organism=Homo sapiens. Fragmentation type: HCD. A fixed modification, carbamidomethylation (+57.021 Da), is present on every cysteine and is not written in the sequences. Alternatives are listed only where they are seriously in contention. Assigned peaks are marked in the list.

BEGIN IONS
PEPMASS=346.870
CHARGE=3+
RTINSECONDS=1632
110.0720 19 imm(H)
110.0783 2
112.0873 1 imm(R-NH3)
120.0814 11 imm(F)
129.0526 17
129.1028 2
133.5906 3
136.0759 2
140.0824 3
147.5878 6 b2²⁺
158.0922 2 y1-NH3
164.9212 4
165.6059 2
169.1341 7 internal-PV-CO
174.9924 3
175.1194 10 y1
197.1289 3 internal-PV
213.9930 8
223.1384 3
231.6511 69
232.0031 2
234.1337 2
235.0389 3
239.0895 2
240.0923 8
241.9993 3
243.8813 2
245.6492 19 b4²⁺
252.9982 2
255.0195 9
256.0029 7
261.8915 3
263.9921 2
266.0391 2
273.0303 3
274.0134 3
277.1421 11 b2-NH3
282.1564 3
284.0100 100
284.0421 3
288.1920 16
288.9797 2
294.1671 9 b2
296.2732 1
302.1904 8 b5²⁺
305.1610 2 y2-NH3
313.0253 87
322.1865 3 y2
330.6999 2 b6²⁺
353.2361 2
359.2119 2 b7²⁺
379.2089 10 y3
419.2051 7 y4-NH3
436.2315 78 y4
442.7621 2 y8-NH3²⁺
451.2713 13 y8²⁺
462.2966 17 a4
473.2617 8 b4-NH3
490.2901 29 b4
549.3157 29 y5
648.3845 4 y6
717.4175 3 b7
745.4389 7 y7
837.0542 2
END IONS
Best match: HRPVLGGFR, 99%
Mods: none; Elemental formula: C47H75N17O10; Theoretical neutral mass: 1037.5883 Da; Matched intensity: 46%